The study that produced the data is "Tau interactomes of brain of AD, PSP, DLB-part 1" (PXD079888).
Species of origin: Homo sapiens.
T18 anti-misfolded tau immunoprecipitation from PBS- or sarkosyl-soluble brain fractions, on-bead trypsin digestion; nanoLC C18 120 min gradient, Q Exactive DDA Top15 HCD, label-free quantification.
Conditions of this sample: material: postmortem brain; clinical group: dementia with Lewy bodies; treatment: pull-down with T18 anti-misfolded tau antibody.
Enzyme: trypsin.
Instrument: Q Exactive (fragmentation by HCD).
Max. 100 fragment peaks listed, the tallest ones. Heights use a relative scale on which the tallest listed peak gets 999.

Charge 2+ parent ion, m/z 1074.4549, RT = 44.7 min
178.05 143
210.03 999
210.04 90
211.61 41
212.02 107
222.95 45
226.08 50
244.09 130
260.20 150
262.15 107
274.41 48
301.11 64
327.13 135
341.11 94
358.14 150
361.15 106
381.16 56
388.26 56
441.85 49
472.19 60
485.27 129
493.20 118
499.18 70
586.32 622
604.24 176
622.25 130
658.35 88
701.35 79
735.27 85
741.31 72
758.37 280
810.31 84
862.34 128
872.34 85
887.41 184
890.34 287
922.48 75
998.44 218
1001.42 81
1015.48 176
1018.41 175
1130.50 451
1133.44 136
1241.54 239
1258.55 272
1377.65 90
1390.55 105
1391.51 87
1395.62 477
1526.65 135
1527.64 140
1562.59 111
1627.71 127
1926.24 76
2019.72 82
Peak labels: 260.20 is y(2) +LK; 388.26 is y(4) +AG; 485.27 is y(5) +D[Dehydrated]; 586.32 is y(6) +T; 701.35 is y(7) +D; 758.37 is y(8) +G; 887.41 is y(9) +E; 1015.48 is y(10) +Q; 1130.50 is y(11) +D; 1258.55 is y(12) +Q; 1395.62 is y(13) +H; 1526.65 is y(14) +M; 1627.71 is y(15) +T; 244.09 is b(2) +DQ; 301.11 is b(3) +G; 358.14 is b(4) +G; 622.25 is b(6) +YT; 890.34 is b(8) +MH; 1018.41 is b(9) +Q; 1133.44 is b(10) +D; 1390.55 is b(12) +QE; 1562.59 is b(14) +GD; 1001.42 is b(19)^2+; 998.44 is y(10)-NH3; 1241.54 is y(12)-NH3; 226.08 is b(2)-H2O; 341.11 is b(4)-NH3; 604.24 is b(6)-H2O; 735.27 is b(7)-H2O; 872.34 is b(8)-H2O; 327.13 is int(TD[Dehydrated]AG)
Proposed sequence: DQGGYTMHQDQEGDTD[Dehydrated]AGLK
Match probability: 0.85
Also possible: none of these (0.15)
Modified residues: dehydration on D16
Chemical formula: C87H130N26O36S
Monoisotopic mass: 2146.8862 Da
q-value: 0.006
Protein's organism: Homo sapiens
Neutral mass: 2146.895 Da